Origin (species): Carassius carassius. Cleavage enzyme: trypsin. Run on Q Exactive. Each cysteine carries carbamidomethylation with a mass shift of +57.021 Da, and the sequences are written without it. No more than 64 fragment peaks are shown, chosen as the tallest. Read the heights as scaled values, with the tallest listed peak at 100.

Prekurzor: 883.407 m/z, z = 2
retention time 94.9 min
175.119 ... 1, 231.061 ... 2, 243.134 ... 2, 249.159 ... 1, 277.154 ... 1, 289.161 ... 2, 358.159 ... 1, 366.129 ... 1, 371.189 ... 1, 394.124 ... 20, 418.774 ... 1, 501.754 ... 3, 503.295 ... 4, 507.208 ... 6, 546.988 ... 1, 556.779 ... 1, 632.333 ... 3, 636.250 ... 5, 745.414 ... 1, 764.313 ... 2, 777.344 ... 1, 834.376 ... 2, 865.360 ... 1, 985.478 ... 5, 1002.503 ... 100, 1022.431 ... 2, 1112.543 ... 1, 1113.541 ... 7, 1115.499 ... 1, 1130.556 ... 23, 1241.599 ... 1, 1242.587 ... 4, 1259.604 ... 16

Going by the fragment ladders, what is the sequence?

In neutral form, the 2+ precursor at m/z 883.407 has a mass of 1764.799 Da.

y series | from C-terminus | start H2O + H+ (19.018):
y1 175.119: +156.101 = R
y2 289.161: +114.042 = N
y4 503.295: +214.134 = tentatively L/I + T, order unknown
y5 632.333: +129.038 = E
y6 745.414: +113.081 = L/I
y8 1002.503: +257.089 = tentatively C(+57.02) + P, or E + Q, order unknown
y9 1130.556: +128.053 = Q
y10 1259.604: +129.048 = E
Interval from the last y ion to the full peptide (MH+): 506.20 = a stretch of undetermined residues

Stepping through the b ions from the N-terminus, beginning from a proton (1.007):
b2 231.061: +230.054 = a gap consistent with D + D
b3 394.124: +163.063 = Y
b4 507.208: +113.084 = L/I
b5 636.250: +129.042 = E
b6 764.313: +128.063 = Q

Reading, N- to C-terminus: [gap 230.054]YLEQ[gap 257.089]LE[gap 214.134]NR (unresolved stretches are given as masses). L stands for leucine or isoleucine, which have the same mass.

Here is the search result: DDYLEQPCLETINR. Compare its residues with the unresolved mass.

- DD: calculated 230.054, observed 230.054
- PC[Carbamidomethyl]: calculated 257.083, observed 257.089
- TI: calculated 214.132, observed 214.134
Its calculated mass is 1764.799 Da, and the precursor gives 1764.799.

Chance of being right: 0.99
Fragment ions:
1002.50 → y8
1130.56 → y9
394.12 → b3
1259.60 → y10
1113.54 → y9-NH3
507.21 → b4
636.25 → b5
985.48 → y8-NH3
503.30 → y4
1242.59 → y10-NH3
632.33 → y5
501.75 → y8++
289.16 → y2
243.13 → int LE
231.06 → b2
764.31 → b6
1241.60 → y10-H2O
1112.54 → y9-H2O
366.13 → a3
249.16 → int YL-CO
371.19 → int LEQ
556.78 → y9-H2O++
277.15 → int YL
175.12 → y1
745.41 → y6